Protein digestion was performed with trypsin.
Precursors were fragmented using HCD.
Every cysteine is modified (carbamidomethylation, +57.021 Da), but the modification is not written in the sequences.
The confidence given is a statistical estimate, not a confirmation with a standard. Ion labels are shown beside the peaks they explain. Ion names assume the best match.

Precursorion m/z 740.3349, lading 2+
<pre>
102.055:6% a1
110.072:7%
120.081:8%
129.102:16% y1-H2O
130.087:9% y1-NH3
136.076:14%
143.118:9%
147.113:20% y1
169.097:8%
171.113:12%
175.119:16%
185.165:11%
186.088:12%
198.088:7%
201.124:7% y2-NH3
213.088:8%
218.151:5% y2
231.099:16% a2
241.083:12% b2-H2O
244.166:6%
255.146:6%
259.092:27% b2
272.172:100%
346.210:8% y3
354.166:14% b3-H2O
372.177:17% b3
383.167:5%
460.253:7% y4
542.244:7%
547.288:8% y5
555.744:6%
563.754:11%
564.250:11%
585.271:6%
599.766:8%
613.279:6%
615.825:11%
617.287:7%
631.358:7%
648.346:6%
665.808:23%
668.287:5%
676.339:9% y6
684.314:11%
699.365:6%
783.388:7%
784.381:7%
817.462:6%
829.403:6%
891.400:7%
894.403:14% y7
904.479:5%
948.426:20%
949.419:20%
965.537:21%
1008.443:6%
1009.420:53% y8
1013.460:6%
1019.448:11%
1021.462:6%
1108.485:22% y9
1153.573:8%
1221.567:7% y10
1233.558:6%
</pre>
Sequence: EELVDW[Dioxidation]ESNQAK
Estimated probability: 90%
PTMs: dioxidation on W6
Mass error: +1.8 ppm
Share of listed intensity explained: 36%
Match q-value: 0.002
Neutral mass: 1478.655 Da